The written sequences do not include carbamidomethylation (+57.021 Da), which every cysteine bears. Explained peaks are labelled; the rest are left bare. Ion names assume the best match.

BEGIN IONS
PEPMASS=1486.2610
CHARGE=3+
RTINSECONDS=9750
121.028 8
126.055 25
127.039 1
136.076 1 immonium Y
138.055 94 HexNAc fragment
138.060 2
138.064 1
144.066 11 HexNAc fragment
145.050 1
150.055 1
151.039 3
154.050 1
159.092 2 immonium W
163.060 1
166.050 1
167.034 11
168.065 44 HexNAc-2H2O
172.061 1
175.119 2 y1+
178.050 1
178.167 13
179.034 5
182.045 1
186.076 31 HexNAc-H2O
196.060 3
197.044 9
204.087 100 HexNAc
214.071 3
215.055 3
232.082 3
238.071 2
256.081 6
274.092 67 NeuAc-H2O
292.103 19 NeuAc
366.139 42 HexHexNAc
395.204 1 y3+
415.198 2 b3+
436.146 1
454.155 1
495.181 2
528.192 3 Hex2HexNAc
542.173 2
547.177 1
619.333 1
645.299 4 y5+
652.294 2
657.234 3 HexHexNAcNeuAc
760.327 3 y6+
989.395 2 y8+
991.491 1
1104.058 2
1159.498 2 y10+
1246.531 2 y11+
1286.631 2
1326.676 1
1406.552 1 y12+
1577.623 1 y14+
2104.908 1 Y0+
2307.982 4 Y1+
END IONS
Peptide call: LDWLGNCSGLNDDSYGYR carrying about 2352 Da of N-glycan of unsettled composition, highly likely
Neutral mass: 4455.761 Da

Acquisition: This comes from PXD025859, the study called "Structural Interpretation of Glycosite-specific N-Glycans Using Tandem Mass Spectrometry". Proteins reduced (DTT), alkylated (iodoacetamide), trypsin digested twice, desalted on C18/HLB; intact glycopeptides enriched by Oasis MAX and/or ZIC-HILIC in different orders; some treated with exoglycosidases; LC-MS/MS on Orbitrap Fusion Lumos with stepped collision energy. Sample details: organism: Mus musculus; material: brain; treatment: untreated; extract: C18 desalting, MAX then HILIC glycopeptide enrichment. Proteins were cut into peptides with trypsin. The fragmentation method was HCD, and the measurements were made on Orbitrap Fusion Lumos.